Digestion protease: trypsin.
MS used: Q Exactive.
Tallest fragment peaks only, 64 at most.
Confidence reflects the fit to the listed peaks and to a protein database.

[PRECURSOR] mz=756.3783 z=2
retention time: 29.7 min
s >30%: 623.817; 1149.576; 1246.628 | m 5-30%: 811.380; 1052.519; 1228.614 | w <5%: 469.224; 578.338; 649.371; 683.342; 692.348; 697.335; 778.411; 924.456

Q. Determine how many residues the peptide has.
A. Length: 14 residues.

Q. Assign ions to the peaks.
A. 469.224 = y3, 623.817 = y11++, 683.342 = y12-H2O++, 692.348 = y12++, 697.335 = y5, 811.380 = y6, 924.456 = y7, 1052.519 = y9, 1149.576 = y10, 1228.614 = y11-H2O, 1246.628 = y11

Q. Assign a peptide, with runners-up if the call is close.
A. AGHPPGAINVEMYR (0.99)

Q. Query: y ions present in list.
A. y3, y5, y6, y7, y9, y10, y11 and y12.

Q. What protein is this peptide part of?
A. Rhodanese-like domain-containing protein 14, chloroplastic (At4g27700, Q94A65), residues 104 to 117.

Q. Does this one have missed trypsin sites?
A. There are none.